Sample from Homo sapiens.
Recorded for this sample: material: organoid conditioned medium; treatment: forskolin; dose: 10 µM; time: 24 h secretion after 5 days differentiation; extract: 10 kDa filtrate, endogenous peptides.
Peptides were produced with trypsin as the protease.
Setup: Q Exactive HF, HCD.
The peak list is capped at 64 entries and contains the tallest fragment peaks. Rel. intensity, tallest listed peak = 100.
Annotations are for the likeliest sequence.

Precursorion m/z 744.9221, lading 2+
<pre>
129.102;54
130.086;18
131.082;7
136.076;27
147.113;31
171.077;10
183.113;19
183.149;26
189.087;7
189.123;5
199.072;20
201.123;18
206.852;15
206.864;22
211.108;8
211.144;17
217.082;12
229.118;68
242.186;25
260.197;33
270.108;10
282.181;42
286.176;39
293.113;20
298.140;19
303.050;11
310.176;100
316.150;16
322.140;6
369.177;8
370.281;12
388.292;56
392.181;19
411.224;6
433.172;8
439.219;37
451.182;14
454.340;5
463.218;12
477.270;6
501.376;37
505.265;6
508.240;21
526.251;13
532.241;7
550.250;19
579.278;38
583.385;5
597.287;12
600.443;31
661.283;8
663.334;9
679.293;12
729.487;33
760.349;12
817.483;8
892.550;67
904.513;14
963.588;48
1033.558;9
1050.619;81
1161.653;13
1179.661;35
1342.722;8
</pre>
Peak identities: [(147.11, "y1+"), (260.20, "y2+"), (388.29, "y3+"), (501.38, "y4+"), (600.44, "y5+"), (729.49, "y6+"), (892.55, "y7+"), (963.59, "y8+"), (1050.62, "y9+"), (1179.66, "y10+"), (211.11, "b2+"), (310.18, "b3+"), (439.22, "b4+"), (526.25, "b5+"), (597.29, "b6+"), (760.35, "b7+"), (1342.72, "b12+"), (129.10, "y1-H2O+"), (130.09, "y1-NH3+"), (242.19, "y2-H2O+"), (370.28, "y3-H2O+"), (1161.65, "y10-H2O+"), (508.24, "b5-H2O+"), (579.28, "b6-H2O+"), (183.11, "a2+"), (282.18, "a3+"), (411.22, "a4+"), (189.09, "int. ES-CO"), (199.07, "int. ES-H2O"), (201.12, "int. VE-CO"), (217.08, "int. ES"), (229.12, "int. VE"), (293.11, "int. YE"), (298.14, "int. VES-H2O"), (316.15, "int. VES"), (322.14, "int. SAY"), (392.18, "int. YEV"), (451.18, "int. ESAY"), (454.34, "int. VIKL"), (463.22, "int. AYEV"), (505.27, "int. YEVI"), (136.08, "Imm-Y")]
Putative peptide: (pyro)-QVVESAYEVIKLK (very high)
Formula: C69H113N15O21
Calculated monoisotopic mass: 1487.8235 Da
Mass error: +4.1 ppm
Cleavages seen: 11 of 12
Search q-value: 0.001
Protein: L-lactate dehydrogenase A chain (LDHA, P00338)
Residues: 233-245
Species: Homo sapiens